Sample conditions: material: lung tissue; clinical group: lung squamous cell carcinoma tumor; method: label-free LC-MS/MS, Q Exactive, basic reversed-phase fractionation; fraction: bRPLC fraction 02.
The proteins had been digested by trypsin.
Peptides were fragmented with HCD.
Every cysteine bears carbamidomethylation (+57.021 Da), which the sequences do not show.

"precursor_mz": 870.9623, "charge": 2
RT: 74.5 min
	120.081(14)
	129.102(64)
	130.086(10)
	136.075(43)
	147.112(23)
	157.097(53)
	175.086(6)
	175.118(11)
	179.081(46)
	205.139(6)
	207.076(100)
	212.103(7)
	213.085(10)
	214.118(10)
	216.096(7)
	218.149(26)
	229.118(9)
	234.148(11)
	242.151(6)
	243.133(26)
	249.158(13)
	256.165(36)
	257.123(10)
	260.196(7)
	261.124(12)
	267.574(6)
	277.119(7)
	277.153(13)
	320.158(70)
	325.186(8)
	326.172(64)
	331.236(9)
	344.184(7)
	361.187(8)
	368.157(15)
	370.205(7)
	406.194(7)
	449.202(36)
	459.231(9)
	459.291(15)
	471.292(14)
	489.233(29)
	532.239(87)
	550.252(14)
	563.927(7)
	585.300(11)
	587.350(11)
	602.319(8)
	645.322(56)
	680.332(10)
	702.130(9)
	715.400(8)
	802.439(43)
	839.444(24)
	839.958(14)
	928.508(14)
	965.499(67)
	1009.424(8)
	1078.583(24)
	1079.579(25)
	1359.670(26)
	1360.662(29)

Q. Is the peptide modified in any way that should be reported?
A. Yes, the peptide is modified: carbamylation on the N-terminus.

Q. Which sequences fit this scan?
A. (+43.01)-YLETLLYSQQQLAK - near certain

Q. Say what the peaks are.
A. 207.08 = b1; 532.24 = b4-H2O; 320.16 = b2; 965.50 = y8; 326.17 = LET-H2O internal; 129.10 = y1-H2O; 645.32 = b5-H2O; 179.08 = a1; 802.44 = y7; 136.08 = immonium Y; 449.20 = b3; 218.15 = y2; 243.13 = LE internal; 1079.58 = y9 isotope; 1078.58 = y9; 147.11 = y1; 459.29 = y4; 550.25 = b4; 249.16 = LY-CO internal; 277.15 = LY internal; 587.35 = y5; 257.12 = QQ internal; 130.09 = y1-NH3; 331.24 = y3; 715.40 = y6; 216.10 = SQ internal; 344.18 = LET internal; 370.21 = QQL internal; 242.15 = QL internal

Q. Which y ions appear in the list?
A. y1, y2, y3, y4, y5, y6, y7, y8 and y9.

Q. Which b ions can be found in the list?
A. b1, b2, b3 and b4.

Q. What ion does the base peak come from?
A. mz=207.076; ion=b1; description=the first residue (Y), charge 1+

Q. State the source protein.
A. Sorting nexin-1 (SNX1, Q13596), residues 496 to 509.